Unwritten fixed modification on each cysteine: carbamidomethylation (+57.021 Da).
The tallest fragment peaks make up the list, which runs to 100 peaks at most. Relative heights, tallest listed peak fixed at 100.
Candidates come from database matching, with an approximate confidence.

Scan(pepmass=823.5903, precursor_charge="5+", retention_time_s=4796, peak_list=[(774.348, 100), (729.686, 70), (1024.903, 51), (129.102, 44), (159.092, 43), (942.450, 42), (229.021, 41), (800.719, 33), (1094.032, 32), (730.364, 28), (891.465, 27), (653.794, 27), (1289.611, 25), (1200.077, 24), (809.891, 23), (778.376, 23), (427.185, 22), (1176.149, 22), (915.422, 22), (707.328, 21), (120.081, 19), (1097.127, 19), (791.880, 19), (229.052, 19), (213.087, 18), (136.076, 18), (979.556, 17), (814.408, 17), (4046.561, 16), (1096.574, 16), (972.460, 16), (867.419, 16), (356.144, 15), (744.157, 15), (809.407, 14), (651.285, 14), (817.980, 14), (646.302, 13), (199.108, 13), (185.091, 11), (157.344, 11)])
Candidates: {"KATGYQELPDWPEEAPDPSVRNVEVPEWTKCSNRE": "60%", "something else": "40%"}
Peaks accounted for: immonium Y 136.076; immonium W 159.092; internal PEE 356.144; internal PEEA 427.185; y10(2+) 653.794; y18(3+) 729.686; b7 778.376; b8 891.465; y24(3+) 942.450; y18(2+) 1094.032; y20(2+) 1200.077; b11 1289.611

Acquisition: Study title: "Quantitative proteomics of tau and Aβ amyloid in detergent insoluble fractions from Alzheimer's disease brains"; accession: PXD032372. The analysed material came from Homo sapiens. Conditions of this sample: material: frontal cortex; clinical group: Alzheimer's disease. Peptides were produced with Lys-N as the protease. Peptides were fragmented with HCD and the spectra were recorded on Orbitrap Eclipse.